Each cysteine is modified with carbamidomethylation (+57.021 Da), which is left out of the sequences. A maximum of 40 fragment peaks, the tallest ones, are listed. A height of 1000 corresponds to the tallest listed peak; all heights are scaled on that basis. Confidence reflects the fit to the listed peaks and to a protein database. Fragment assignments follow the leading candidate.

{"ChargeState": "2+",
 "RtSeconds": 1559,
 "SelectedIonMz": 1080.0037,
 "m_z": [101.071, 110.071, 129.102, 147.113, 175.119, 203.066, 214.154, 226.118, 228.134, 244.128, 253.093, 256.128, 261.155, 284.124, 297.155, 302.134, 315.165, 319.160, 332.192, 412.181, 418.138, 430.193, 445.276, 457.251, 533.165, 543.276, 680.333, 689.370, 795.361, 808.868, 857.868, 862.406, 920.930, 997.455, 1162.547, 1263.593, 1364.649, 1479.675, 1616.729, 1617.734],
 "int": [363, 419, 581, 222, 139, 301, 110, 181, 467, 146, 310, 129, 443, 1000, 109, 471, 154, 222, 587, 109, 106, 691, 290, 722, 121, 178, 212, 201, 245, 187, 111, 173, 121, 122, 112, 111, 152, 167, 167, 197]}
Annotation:
101.071 imm(Q)
110.071 imm(H)
129.102 y1-H2O
147.113 y1
203.066 b2
228.134 int. VQ
244.128 y2-NH3
253.093 int. HD
261.155 y2
284.124 b3-H2O
302.134 b3
315.165 y3-NH3
332.192 y3
412.181 b4-H2O
418.138 int. CQE
430.193 b4
445.276 y4
533.165 int. DCQE
543.276 b5
680.333 b6
795.361 b7
808.868 y14 2+
857.868 b15 2+
862.406 y7
920.930 y16-NH3 2+
997.455 b9
1162.547 y10
1263.593 y11
1364.649 y12
1479.675 y13
1616.729 y14
1617.734 y14 isotope
Sequences that fit:
1) DSVQIHDTTGKDCQEIANK (prob. 99%)
Calculated monoisotopic mass: 2157.9961 Da | Precursor error: -1.5 ppm | Share of listed intensity explained: 83% | Backbone bonds with an ion: 13 of 18 | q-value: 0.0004 | Protein's organism: Mus musculus | Observed mass: 2157.993 Da | Order taken from the database: D1-S2, G10-D12, C13-E15

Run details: organism=Mus musculus. The study used heparin affinity proteomics to identify heparin-binding proteins in pancreas and plasma of normal mice and mice with caerulein-induced acute pancreatitis. This dataset covers the heparin-bound fraction of plasma from normal mice and mice with acute pancreatitis. The sample: strain: CD1; material: plasma; extract: heparin-bound fraction; health: normal pancreas. Digestion was done with trypsin. Spectra from Q Exactive.